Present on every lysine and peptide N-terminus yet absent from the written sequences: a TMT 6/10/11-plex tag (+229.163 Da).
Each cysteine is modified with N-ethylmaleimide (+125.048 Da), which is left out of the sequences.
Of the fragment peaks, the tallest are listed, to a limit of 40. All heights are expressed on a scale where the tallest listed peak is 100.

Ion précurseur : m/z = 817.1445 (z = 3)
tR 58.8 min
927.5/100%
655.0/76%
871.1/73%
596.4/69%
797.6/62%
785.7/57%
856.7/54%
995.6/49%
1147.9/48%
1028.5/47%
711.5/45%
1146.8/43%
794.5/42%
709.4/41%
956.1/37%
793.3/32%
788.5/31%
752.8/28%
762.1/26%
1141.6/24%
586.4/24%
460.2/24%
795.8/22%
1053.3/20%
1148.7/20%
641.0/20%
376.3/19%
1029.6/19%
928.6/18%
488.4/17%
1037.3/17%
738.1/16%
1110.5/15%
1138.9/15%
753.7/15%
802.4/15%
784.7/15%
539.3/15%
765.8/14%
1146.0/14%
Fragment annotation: y1 +K (376.3), y2 +Y (539.3), y3 +G (596.4), y4 +L (709.4), y5 +F (856.7), y6 +A (927.5), y7 +T (1028.5), y8 +L (1141.6), y11++ +PVH (738.1), y14++ +ASK (995.6), y15++ +D (1053.3), b2 +DD (460.2), b5++ +ASK (488.4), b7++ +PV (586.4), b8++ +H (655.0), b9++ +L (711.5), b10++ +T (762.1), b11++ +A (797.6), b12++ +F (871.1), b14++ +LG (956.1), b10-H2O++ (752.8), b11-H2O++ (788.5), y6 13C (928.6), y7 13C (1029.6)
Interpretation: DDASKPVHLTAFLGYK (0.99)
Chemical formula: C105[13C]12H184N23[15N]3O30 | Backbone bonds with an ion: 12 of 15 | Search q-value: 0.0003 | Protein match: Large ribosomal subunit protein uL3 (Rpl3, P27659) | Location: 35-50 | Taxon: Mus musculus | Precursor neutral mass: 2448.412 Da | Residues whose order the peaks leave open: A3-K5, P6-V7

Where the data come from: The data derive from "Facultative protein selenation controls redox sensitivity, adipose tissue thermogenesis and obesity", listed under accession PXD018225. The sample was sourced from Mus musculus. Digest: trypsin. Spectra from LTQ Orbitrap Velos, fragmentation method CID. Fragment m/z values are accurate only to about 0.5.